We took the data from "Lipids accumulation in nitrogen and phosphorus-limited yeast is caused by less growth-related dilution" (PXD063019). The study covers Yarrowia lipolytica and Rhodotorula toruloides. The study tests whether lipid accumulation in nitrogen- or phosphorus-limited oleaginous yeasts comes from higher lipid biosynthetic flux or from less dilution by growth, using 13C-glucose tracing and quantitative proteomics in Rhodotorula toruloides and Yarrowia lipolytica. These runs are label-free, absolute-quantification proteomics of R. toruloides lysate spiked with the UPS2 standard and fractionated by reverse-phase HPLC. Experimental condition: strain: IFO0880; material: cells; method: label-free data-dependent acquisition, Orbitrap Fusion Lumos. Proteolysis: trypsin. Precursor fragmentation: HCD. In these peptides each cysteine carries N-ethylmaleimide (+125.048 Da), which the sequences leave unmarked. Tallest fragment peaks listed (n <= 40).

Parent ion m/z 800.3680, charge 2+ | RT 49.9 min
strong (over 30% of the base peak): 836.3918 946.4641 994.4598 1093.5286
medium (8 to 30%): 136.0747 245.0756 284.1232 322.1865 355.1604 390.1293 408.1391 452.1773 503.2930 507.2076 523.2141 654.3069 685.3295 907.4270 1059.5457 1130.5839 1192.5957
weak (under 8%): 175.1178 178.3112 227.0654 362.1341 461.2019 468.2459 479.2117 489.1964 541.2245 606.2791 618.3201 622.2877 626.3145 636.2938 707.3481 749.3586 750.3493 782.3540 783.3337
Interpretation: EDYVVSASMDQTVR
Assignment confidence: almost certain, 99%
Lower-ranked matches: none in contention
Calculated mass: 1598.7246 Da; Bond coverage: 10 of 13; Neutral mass: 1598.721 Da; Residues the ladder does not order: E1-D2, Q11-V13
Annotation: 136.0747 -> Y immonium | 175.1178 -> y1 | 227.0654 -> b2-H2O | 245.0756 -> b2 | 390.1293 -> b3-H2O | 408.1391 -> b3 | 479.2117 -> a4 | 489.1964 -> b4-H2O | 503.2930 -> y4 | 507.2076 -> b4 | 606.2791 -> b5 | 618.3201 -> y5 | 749.3586 -> y6 | 836.3918 -> y7 | 907.4270 -> y8 | 994.4598 -> y9 | 1093.5286 -> y10 | 1192.5957 -> y11